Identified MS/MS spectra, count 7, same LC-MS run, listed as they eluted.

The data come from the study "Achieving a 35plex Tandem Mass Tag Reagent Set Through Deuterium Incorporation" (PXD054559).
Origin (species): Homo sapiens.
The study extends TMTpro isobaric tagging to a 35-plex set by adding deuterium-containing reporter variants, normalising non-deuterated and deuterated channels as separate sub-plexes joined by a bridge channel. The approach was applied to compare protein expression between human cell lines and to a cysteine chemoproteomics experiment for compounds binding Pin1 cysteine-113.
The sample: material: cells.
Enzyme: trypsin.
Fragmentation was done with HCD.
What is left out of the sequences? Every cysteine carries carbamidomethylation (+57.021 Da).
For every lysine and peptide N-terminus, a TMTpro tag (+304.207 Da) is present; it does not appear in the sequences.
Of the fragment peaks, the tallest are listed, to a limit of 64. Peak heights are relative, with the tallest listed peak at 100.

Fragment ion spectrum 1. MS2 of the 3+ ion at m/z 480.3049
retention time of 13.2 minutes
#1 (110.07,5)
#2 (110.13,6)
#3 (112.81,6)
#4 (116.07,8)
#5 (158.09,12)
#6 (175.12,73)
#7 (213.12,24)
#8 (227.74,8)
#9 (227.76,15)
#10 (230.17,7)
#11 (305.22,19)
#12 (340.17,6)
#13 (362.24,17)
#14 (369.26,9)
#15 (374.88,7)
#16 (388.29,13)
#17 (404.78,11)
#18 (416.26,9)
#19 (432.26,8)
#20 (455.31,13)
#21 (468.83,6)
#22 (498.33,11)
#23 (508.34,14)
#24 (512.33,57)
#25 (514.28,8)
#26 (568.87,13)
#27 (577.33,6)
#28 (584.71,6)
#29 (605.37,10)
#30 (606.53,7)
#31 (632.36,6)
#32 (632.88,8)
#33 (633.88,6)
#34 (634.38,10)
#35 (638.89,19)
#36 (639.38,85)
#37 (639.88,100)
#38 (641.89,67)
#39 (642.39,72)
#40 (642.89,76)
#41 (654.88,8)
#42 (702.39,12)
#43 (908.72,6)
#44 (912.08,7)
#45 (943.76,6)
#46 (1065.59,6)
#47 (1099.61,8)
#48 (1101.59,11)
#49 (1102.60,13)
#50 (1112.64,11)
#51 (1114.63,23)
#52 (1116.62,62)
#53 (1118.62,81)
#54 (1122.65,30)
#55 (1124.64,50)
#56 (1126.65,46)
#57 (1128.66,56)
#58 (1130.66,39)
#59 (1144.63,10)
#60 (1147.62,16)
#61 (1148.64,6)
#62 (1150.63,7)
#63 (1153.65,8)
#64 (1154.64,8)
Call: KATNLQR (fairly confident)
Fragment annotation: y1-NH3 = 158.09; y1 = 175.12; cleaved tag = 305.22; b1++ = 369.26; b2++ = 404.78; y3 = 416.26; b3++ = 455.31; b4++ = 512.33; b5++ = 568.87; y6 = 702.39

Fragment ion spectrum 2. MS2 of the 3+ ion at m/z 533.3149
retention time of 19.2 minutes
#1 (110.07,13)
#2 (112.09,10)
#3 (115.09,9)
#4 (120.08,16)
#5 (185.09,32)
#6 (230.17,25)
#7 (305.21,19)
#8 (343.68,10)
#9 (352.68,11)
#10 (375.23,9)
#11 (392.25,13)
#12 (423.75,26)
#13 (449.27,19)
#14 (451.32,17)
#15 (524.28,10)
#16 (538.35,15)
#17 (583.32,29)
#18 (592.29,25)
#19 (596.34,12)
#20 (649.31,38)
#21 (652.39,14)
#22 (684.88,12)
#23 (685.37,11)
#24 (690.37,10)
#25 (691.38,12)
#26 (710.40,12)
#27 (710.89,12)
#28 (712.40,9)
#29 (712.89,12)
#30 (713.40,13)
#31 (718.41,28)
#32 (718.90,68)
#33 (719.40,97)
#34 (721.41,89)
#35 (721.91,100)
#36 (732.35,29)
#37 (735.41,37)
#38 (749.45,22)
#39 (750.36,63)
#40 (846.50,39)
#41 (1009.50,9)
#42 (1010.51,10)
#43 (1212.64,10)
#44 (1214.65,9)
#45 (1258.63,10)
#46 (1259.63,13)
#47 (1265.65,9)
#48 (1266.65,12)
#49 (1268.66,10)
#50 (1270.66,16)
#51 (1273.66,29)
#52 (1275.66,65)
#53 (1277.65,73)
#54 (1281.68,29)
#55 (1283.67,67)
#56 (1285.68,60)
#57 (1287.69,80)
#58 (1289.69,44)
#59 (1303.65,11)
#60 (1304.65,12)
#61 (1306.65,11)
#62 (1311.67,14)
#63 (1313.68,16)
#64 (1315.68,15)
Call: SGFRPPNSK (fairly confident)
Fragment annotation: Imm-R-NH3 = 112.09; Imm-F = 120.08; cleaved tag = 305.21; y4++ = 375.23; b1 = 392.25; y5++ = 423.75; b2 = 449.27; y1 = 451.32; y2 = 538.35; b3 = 596.34; y3 = 652.39; b4-NH3 = 735.41; y4 = 749.45; y5 = 846.50

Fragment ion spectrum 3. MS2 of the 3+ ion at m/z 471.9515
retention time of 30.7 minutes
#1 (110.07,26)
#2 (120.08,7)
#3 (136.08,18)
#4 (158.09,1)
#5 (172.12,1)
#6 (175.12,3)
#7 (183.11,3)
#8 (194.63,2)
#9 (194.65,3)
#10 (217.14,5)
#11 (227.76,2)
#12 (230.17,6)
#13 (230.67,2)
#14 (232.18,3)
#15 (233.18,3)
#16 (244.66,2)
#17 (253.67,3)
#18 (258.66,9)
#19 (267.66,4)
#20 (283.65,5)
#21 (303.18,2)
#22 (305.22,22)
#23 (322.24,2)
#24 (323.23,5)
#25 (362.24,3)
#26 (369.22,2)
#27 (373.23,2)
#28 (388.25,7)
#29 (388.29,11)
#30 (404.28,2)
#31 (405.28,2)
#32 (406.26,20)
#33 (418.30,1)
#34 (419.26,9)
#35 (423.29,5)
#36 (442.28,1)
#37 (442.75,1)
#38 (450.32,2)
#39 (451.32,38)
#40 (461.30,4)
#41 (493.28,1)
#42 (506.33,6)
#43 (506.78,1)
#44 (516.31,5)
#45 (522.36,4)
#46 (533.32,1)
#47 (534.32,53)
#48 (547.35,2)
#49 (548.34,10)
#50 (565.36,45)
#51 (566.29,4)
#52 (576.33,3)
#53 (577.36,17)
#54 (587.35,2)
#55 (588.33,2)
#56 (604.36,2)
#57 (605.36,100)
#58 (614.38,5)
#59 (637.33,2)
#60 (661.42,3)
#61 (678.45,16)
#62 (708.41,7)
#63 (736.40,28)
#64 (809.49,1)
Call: TQAMLNK (confident)
Fragment annotation: cleaved tag = 305.22; b1 = 406.26; y1 = 451.32; a2 = 506.33; b2-H2O = 516.31; b2 = 534.32; y2-H2O = 547.35; y2-NH3 = 548.34; y2 = 565.36; a3 = 577.36; b3-H2O = 587.35; b3-NH3 = 588.33; b3 = 605.36; y3-NH3 = 661.42; y3 = 678.45; a4 = 708.41; b4 = 736.40; y4 = 809.49

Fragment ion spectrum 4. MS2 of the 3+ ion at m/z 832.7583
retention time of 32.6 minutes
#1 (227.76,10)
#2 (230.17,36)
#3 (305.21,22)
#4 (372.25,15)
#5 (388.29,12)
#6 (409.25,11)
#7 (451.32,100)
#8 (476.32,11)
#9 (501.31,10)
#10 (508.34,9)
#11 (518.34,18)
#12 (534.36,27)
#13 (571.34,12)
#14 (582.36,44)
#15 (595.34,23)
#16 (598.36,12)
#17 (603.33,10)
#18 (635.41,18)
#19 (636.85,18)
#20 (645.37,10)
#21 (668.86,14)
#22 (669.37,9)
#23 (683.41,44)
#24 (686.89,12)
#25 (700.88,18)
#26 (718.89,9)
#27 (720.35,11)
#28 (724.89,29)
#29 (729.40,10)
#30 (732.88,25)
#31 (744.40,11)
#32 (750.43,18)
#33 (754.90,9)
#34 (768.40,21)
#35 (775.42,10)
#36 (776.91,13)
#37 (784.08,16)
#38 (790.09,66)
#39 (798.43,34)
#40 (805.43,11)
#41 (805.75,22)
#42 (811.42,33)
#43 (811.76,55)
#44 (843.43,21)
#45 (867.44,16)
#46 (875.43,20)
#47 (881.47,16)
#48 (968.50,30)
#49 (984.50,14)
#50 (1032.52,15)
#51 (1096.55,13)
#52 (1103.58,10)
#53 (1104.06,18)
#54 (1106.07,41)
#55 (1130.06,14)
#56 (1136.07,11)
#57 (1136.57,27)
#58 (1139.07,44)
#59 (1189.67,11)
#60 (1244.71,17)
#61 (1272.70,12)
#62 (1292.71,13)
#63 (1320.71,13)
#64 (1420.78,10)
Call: GRPMVISSGM(+15.99)QSM(+15.99)DTMK (confident)
Fragment annotation: cleaved tag = 305.21; y1 = 451.32; b2-NH3 = 501.31; b2 = 518.34; y2 = 582.36; b9++ = 595.34; b3-NH3 = 598.36; b10++ = 668.86; y3 = 683.41; b4-NH3 = 729.40; b11++ = 732.88; y4 = 798.43; prec-CH4SO+++ = 811.42; prec-CH4SO+++ iso1 = 811.76; y5-CH4SO = 881.47; y6-CH4SO = 968.50; y7-CH4SO = 1096.55; b9 = 1189.67; b10-CH4SO = 1272.70

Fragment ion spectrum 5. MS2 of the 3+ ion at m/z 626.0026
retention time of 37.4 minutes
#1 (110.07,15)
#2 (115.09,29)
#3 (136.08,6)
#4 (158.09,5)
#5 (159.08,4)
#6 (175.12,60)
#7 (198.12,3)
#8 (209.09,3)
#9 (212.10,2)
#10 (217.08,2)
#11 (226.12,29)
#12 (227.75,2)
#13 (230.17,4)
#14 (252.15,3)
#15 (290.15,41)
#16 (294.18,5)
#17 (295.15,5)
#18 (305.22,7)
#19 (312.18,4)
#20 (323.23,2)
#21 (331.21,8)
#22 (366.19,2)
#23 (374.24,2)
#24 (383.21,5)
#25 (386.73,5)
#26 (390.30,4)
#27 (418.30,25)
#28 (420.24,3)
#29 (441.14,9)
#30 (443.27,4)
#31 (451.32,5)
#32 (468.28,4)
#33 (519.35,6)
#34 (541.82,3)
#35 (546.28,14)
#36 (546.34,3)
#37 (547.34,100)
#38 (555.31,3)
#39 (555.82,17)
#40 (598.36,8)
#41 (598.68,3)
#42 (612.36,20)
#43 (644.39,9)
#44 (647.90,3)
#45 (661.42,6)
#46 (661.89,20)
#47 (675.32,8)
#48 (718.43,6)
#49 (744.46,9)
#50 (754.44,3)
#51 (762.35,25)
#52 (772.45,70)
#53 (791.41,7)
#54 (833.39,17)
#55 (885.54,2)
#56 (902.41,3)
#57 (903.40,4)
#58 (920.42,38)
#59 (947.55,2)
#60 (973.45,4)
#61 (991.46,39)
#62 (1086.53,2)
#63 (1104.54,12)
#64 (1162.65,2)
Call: LEPQIASASEYAHR (confident)
Fragment annotation: Imm-H = 110.07; Imm-Y = 136.08; y1-NH3 = 158.09; internal AS = 159.08; y1 = 175.12; internal PQ-CO = 198.12; internal SE = 217.08; internal PQ = 226.12; y2-NH3 = 295.15; cleaved tag = 305.22; y2 = 312.18; y3-NH3 = 366.19; y3 = 383.21; a1 = 390.30; b1 = 418.30; a2 = 519.35; y4 = 546.28; b2 = 547.34; b3 = 644.39; y5 = 675.32; a4 = 744.46; b4-H2O = 754.44; y6 = 762.35; b4 = 772.45; y7 = 833.39; b5 = 885.54; y8-H2O = 902.41; y8-NH3 = 903.40; y8 = 920.42; y9-H2O = 973.45; y9 = 991.46; y10-H2O = 1086.53; y10 = 1104.54

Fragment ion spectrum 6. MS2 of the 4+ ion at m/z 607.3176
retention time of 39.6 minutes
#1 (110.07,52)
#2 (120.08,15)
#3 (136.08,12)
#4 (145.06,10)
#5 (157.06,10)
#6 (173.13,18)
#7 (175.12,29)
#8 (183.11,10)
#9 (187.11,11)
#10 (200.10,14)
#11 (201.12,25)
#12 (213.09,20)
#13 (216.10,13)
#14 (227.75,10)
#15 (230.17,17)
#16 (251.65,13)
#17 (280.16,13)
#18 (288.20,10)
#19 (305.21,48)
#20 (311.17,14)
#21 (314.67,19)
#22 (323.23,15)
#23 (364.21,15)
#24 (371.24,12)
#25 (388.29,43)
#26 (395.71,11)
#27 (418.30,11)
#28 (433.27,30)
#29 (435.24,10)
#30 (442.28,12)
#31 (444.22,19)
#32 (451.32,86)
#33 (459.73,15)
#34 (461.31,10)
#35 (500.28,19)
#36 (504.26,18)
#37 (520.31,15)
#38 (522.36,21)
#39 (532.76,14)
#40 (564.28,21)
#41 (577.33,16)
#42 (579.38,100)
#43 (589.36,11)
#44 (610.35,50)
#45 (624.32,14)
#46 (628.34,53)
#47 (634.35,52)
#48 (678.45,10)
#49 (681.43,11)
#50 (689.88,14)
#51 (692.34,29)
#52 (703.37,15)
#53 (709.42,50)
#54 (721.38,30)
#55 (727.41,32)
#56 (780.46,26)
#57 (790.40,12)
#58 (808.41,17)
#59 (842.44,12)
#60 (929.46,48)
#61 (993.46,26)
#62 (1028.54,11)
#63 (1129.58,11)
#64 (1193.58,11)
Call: FTGVASGSTGSTGSCSVGAK (fairly confident)
Fragment annotation: Imm-F = 120.08; internal ASG = 216.10; cleaved tag = 305.21; y1 = 451.32; y2 = 522.36; y3 = 579.38; b3 = 610.35; y4 = 678.45; a4 = 681.43; b4 = 709.42; b5 = 780.46

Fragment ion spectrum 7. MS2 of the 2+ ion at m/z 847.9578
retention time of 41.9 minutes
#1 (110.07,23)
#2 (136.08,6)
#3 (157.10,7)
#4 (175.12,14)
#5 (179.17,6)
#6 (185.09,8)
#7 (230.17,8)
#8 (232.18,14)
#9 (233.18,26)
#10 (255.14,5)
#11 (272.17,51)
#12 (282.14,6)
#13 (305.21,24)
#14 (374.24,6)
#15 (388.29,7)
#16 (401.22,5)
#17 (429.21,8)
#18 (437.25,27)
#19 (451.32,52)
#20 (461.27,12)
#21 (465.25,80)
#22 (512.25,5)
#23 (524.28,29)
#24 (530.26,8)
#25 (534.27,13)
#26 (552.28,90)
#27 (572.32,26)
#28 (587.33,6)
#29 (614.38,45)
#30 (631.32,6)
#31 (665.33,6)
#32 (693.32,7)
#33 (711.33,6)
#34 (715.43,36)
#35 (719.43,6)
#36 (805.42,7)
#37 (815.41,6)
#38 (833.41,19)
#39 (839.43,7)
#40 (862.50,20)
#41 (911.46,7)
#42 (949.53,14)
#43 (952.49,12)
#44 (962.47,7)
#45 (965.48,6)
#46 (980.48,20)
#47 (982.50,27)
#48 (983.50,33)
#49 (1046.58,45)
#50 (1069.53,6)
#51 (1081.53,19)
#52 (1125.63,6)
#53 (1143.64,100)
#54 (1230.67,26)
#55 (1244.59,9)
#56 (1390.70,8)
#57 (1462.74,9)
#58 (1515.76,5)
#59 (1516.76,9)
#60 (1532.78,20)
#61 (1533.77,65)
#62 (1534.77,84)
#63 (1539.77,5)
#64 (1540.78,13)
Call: CSPPSFTYK (confident)
Fragment annotation: Imm-Y = 136.08; internal SP-CO = 157.10; internal SP = 185.09; internal SPP = 282.14; cleaved tag = 305.21; internal PPSF = 429.21; a1 = 437.25; y1 = 451.32; b1 = 465.25; a2 = 524.28; internal PPSFT = 530.26; b2-H2O = 534.27; b2 = 552.28; y7++ = 572.32; y2 = 614.38; b3-H2O = 631.32; internal PPSFTY = 693.32; y3 = 715.43; a5 = 805.42; b5-H2O = 815.41; b5 = 833.41; y4 = 862.50; y5 = 949.53; a6 = 952.49; b6-H2O = 962.47; b6 = 980.48; y6 = 1046.58; b7 = 1081.53; y7-H2O = 1125.63; y7 = 1143.64; y8 = 1230.67; b8 = 1244.59